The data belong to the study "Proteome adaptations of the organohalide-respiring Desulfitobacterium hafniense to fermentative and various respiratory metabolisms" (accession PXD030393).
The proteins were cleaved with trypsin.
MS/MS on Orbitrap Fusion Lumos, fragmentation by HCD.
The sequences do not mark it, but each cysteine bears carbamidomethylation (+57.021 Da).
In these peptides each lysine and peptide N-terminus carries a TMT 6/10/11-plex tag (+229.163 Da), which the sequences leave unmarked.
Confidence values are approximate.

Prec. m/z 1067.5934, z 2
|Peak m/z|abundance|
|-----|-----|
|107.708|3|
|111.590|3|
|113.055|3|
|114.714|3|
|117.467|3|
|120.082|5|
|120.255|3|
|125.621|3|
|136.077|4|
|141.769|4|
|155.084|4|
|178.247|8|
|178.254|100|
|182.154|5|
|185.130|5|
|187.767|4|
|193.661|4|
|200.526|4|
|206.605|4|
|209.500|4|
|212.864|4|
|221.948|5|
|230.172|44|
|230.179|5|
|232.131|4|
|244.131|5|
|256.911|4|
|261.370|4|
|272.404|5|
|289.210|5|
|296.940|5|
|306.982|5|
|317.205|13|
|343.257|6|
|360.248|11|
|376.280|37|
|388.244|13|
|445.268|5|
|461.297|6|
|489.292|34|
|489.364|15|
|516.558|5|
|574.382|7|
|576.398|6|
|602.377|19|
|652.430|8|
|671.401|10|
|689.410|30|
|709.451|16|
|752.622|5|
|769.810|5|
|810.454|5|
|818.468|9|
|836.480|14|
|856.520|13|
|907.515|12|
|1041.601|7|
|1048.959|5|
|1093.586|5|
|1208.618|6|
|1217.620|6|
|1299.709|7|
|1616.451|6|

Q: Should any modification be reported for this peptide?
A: The answer is no.

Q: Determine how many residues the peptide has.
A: It has 16 residues.

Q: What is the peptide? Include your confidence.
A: {"SATLSFAGENAFGYLK": "99%"}

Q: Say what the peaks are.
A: 120.08 F immonium, 136.08 Y immonium, 230.17 cleaved tag, 289.21 a1, 317.21 b1, 360.25 a2, 376.28 y1, 388.24 b2, 461.30 a3, 489.29 b3, 489.36 y2, 574.38 a4, 602.38 b4, 652.43 y3, 671.40 b5-H2O, 689.41 b5, 709.45 y4, 818.47 b6-H2O, 836.48 b6, 856.52 y5, 907.52 b7, 1041.60 y7, 1093.59 b9

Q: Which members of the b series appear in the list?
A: b1, b2, b3, b4, b5, b6, b7 and b9.